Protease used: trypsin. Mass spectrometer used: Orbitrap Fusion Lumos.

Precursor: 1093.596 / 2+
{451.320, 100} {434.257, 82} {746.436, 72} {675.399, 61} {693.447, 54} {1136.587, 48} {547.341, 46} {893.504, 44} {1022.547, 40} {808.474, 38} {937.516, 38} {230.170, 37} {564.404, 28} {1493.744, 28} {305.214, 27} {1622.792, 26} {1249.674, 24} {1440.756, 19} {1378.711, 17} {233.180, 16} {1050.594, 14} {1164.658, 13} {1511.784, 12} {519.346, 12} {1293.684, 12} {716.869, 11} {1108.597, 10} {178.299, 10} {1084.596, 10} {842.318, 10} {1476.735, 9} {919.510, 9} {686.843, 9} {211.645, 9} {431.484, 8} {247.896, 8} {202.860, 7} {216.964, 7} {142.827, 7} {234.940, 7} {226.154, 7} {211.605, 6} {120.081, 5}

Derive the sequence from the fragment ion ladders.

For the precursor at m/z 1093.596 in charge state 2+, the neutral mass is 2185.177 Da.

The y series goes from the C-terminus, and its starting value is water plus a proton (19.018):
y1 451.320: +432.302 = K(+304.21)
y2 564.404: +113.084 = L/I
y3 693.447: +129.043 = E
y4 808.474: +115.027 = D
y5 937.516: +129.042 = E
y6 1050.594: +113.078 = L/I
y8 1293.684: +243.090 = perhaps D + Q, or E + N, or G + W (order unknown)
y9 1440.756: +147.072 = F
y10 1511.784: +71.028 = A
End of the y ladder to MH+: 674.40 = a gap (residues unknown)

b ladder as read from the N-terminus, with a proton (1.007) as the base:
b1 434.257: +433.250 = E with the terminal +304.21
b2 547.341: +113.084 = L/I
b3 675.399: +128.058 = Q
b4 746.436: +71.037 = A
b5 893.504: +147.068 = F
b6 1022.547: +129.043 = E
b7 1136.587: +114.040 = N
b8 1249.674: +113.087 = L/I
b9 1378.711: +129.037 = E
b10 1493.744: +115.033 = D
b11 1622.792: +129.048 = E
(MH+ - H2O) less the final b ion: 545.38 = perhaps K(+304.21) + L/I (order unknown)

The spectrum is assigned to (+304.21)-ELQAFENIEDEIK(+304.21), calculated mass 2185.176 Da. Caveat: nothing in these steps tells L from I.

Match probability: 99%
Fragment matches: 451.320 = y_1 +K(+304.21) | 564.404 = y_2 +I | 693.447 = y_3 +E | 808.474 = y_4 +D | 937.516 = y_5 +E | 1050.594 = y_6 +I | 1293.684 = y_8 +EN | 1440.756 = y_9 +F | 1511.784 = y_10 +A | 434.257 = b_1 +(+304.21)-E | 547.341 = b_2 +L | 675.399 = b_3 +Q | 746.436 = b_4 +A | 893.504 = b_5 +F | 1022.547 = b_6 +E | 1136.587 = b_7 +N | 1249.674 = b_8 +I | 1378.711 = b_9 +E | 1493.744 = b_10 +D | 1622.792 = b_11 +E | 919.510 = y_5-H2O | 519.346 = a_2 | 1108.597 = a_7 | 1084.596 = precursor-H2O²⁺ | 120.081 = immonium F | 305.214 = intact tag